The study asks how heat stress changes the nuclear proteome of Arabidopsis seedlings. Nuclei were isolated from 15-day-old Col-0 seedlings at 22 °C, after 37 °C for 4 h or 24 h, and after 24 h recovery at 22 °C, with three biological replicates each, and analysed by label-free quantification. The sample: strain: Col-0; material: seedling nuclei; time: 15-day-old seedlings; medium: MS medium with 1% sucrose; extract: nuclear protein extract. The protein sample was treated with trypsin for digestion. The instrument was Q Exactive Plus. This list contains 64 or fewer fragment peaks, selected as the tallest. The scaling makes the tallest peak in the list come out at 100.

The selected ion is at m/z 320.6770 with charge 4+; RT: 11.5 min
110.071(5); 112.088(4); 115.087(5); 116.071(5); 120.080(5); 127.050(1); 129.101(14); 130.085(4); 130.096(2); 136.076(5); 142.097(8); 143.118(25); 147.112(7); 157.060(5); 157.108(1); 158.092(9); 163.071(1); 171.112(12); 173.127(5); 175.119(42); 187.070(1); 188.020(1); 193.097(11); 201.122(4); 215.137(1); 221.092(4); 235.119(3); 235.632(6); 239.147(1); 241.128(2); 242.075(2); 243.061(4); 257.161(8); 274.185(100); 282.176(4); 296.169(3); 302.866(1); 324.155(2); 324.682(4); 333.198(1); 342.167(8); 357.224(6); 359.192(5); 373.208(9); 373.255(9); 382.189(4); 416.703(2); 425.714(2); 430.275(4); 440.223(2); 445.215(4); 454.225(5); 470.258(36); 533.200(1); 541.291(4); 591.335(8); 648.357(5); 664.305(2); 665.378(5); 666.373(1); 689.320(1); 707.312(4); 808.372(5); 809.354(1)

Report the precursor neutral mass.
Computed: 1278.679 Da. Method: (m/z − 1.00728) × 4.

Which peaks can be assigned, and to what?
110.071 H immonium, 112.088 R-NH3 immonium, 157.108 y1-H2O, 158.092 y1-NH3, 173.127 a2, 175.119 y1, 201.122 b2, 235.119 internal PH, 257.161 y2-NH3, 274.185 y2, 296.169 b5++, 324.682 b6++, 357.224 b3, 373.255 y3, 382.189 b7++, 416.703 b8-H2O++, 425.714 b8++, 430.275 y4, 445.215 b9-H2O++, 454.225 b9++, 591.335 b5, 648.357 b6

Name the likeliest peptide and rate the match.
{"VTRPHGN(deam)SGVVR": 0.95}

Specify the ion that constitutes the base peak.
The identity of the m/z 274.185 peak is y2: the last 2 residues (VR), charge 1+.

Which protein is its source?
Large ribosomal subunit protein eL33w (RPL35AA, Q9LMK0), residues 76 to 87; it is shared, with other genes numbering 4.

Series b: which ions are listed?
b2, b3, b5, b6, b7, b8 and b9.